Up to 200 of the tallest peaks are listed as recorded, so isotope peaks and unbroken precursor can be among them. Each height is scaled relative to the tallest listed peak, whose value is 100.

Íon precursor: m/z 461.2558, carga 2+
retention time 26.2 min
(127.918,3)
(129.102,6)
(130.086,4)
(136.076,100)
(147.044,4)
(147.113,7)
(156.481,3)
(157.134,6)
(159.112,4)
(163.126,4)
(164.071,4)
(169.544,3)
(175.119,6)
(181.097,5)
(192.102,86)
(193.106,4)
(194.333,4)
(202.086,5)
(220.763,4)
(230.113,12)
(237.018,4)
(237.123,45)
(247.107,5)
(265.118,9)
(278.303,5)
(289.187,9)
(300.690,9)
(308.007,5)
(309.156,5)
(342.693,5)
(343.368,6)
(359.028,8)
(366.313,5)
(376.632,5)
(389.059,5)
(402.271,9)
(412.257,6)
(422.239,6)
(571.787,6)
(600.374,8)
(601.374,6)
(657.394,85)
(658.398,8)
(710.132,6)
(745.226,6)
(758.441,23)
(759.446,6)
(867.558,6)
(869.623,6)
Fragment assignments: [(147.113, "y1"), (289.187, "y3"), (402.271, "y4"), (600.374, "y6"), (300.690, "y6(2+)"), (657.394, "y7"), (758.441, "y8"), (265.118, "b2"), (129.102, "y1-H2O"), (130.086, "y1-NH3"), (247.107, "b2-H2O"), (237.123, "a2"), (136.076, "Imm-Y"), (601.374, "y6 13C"), (658.398, "y7 13C"), (759.446, "y8 13C")]
Candidate: YTGPTLAAK (confident)
Modified residues: none | Chemical formula: C42H68N10O13 | Calculated mass: 920.4967 Da | Precursor error: +0.3 ppm | Intensity explained: 57% | Bonds covered: 6 of 8 | Species: Candidatus Thiodictyon | Precursor neutral mass: 920.497 Da | Stretches of unproven order: P4-T5

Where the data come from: Sample: Candidatus Thiodictyon syntrophicum str. Cad16. Conditions of this sample: strain: Cad16T; genome: GCA_002813775.1; material: cells from in situ dialysis bag culture; medium: autotrophic Pfennig's medium II; setting: Lake Cadagno chemocline, in situ. Proteins were digested with trypsin. For these measurements the instrument was Q Exactive and fragmentation was done by HCD.